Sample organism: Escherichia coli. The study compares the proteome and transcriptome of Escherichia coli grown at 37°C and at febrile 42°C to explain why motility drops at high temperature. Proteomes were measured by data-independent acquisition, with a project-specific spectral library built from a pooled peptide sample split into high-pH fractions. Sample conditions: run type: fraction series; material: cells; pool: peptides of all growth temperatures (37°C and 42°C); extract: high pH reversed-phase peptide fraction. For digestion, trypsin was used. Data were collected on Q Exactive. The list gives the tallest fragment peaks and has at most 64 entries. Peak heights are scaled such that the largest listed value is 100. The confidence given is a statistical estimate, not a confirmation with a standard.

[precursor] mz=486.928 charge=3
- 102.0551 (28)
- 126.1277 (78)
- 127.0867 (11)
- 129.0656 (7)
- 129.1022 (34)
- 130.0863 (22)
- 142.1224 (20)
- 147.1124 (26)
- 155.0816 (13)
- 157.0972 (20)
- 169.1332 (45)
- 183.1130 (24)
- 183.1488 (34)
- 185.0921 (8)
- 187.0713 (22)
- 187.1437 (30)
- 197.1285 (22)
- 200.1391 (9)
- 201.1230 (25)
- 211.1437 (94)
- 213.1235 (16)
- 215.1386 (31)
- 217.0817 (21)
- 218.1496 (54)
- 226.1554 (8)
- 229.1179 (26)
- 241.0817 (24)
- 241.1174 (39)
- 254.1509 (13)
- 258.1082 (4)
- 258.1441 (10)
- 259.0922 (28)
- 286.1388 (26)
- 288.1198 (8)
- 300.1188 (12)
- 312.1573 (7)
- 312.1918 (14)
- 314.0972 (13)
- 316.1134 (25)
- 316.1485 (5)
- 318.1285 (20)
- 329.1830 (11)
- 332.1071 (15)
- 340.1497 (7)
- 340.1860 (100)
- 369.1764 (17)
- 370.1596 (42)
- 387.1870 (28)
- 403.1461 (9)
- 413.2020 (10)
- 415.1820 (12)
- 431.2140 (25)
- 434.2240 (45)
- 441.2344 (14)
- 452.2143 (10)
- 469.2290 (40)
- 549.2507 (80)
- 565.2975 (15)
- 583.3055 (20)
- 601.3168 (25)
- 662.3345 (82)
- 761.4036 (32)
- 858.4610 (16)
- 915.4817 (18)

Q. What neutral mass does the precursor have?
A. Evaluating 3 × (m/z − 1.00728) gives 1457.762 Da.

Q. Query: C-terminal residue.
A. Lysine (K).

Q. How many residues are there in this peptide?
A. The peptide has 14 residues.

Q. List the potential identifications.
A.
1) LTTDIGPVIDSEAK | 0.99

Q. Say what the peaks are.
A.
* 102.0551 = imm(E)
* 129.1022 = y1-H2O
* 130.0863 = y1-NH3
* 147.1124 = y1
* 187.1437 = a2
* 197.1285 = b2-H2O
* 200.1391 = y2-H2O
* 201.1230 = y2-NH3
* 215.1386 = b2
* 218.1496 = y2
* 254.1509 = int. GPV
* 286.1388 = int. DIG
* 288.1198 = int. SEA
* 300.1188 = int. TTD-H2O
* 314.0972 = int. DSE-H2O
* 316.1485 = int. IDS
* 318.1285 = int. TTD
* 329.1830 = y3-H2O
* 332.1071 = int. DSE
* 387.1870 = int. TDIG
* 403.1461 = int. DSEA
* 413.2020 = b4-H2O
* 431.2140 = b4
* 434.2240 = y4
* 549.2507 = y5
* 583.3055 = b6-H2O
* 601.3168 = b6
* 662.3345 = y6
* 761.4036 = y7
* 858.4610 = y8
* 915.4817 = y9

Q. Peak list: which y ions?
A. y1, y2, y4, y5, y6, y7, y8 and y9.